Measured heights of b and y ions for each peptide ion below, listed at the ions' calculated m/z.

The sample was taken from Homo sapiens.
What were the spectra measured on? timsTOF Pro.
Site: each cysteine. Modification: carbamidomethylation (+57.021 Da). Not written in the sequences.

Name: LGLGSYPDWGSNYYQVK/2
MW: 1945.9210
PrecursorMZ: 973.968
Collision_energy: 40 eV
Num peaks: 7
374.2398 577 y3
428.2504 614 b5
591.3137 962 b6
700.3665 999 y5
814.4094 562 y6
901.4414 644 y7
958.4629 400 y8

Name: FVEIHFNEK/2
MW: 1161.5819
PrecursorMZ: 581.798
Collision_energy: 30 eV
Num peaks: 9
376.1867 768 b3
489.2708 579 b4
537.2667 999 y4
626.3297 589 b5
674.3256 757 y5
773.3981 620 b6
916.4523 242 y7
1015.5207 558 y8
1016.4836 242 b8

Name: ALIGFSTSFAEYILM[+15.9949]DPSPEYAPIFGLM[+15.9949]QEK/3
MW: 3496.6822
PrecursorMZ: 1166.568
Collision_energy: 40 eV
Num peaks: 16
404.2140 487 y3
575.3022 812 y10++
721.3549 674 y6
721.3552 503 y12++
769.8816 390 y13++
861.9240 715 y15++
868.4233 609 y7
919.4375 812 y16++
924.4825 268 b9
992.9552 682 y17++
1049.4972 901 y18++
1078.5602 317 y9
1106.0392 894 y19++
1287.6107 999 y22++
1312.6606 560 y11
1400.7096 536 b13

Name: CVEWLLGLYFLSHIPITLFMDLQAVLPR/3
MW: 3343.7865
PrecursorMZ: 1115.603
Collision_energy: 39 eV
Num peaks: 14
272.1717 196 y2
389.1489 464 b3
484.3242 535 y4
555.3613 847 y5
575.2283 785 b4
683.4199 535 y6
801.3964 464 b6
807.4578 758 y14++
809.9080 384 b13++
858.4178 660 b7
976.0453 196 y17++
1042.5714 428 y9
1078.5842 999 b18++
1106.1216 624 y19++

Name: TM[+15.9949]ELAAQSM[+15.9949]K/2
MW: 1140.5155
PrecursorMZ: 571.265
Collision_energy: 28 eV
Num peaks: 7
378.1329 281 b3
381.1802 679 y3
509.2388 960 y4
562.2542 999 b5
651.3130 504 y6
764.3971 427 y7
893.4397 87 y8

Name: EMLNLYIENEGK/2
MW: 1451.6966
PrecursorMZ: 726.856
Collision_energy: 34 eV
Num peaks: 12
204.1343 474 y2
261.0904 431 b2
374.1744 253 b3
447.2198 463 y4
488.2173 327 b4
576.2624 365 y5
601.3014 171 b5
689.3464 999 y6
852.4098 781 y7
965.4938 369 y8
1079.5367 443 y9
1192.6208 206 y10

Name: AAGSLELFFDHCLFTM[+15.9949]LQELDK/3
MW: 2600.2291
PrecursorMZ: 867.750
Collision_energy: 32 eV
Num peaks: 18
262.1397 966 y2
375.2238 423 y3
400.2191 569 b5
504.2664 708 y4
529.2617 721 b6
632.3250 377 y5
745.4091 655 y6
775.8707 734 y12++
789.4141 437 b8
804.8794 999 b14++
833.3842 536 y13++
980.4526 754 y15++
993.4921 490 y8
1036.9946 457 y16++
1101.5160 569 y17++
1140.5605 139 y9
1158.0580 734 y18++
1230.0847 509 y20++